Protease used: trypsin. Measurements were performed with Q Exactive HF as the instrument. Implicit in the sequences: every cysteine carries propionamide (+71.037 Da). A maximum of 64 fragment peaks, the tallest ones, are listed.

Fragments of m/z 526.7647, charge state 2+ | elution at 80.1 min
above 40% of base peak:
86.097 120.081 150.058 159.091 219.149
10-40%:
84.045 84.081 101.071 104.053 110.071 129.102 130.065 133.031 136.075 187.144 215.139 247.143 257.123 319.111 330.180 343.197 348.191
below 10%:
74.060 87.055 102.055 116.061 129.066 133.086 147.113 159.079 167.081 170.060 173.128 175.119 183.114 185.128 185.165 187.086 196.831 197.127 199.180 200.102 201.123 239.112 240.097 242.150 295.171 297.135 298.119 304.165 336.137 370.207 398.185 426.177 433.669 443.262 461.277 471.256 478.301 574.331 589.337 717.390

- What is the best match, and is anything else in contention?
  FVTLQQWM (prob. 0.99)

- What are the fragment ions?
  immonium T = 74.060; immonium Q-NH3 = 84.045; immonium L/I = 86.097; immonium Q = 101.071; immonium M = 104.053; immonium F = 120.081; y1 = 150.058; immonium W = 159.091; internal VT-CO = 173.128; internal VT-H2O = 183.114; internal TL-CO = 187.144; internal TL-H2O = 197.127; internal VT = 201.123; internal TL = 215.139; a2 = 219.149; internal LQ = 242.150; b2 = 247.143; internal QQ = 257.123; b3-H2O = 330.180; y2 = 336.137; internal TLQ = 343.197; b3 = 348.191; internal LQQ = 370.207; b4-H2O = 443.262; b4 = 461.277; internal TLQQ = 471.256; b5 = 589.337; b6 = 717.390

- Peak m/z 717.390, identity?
  m/z 717.390, ion b6, the first 6 residues (FVTLQQ), charge 1+.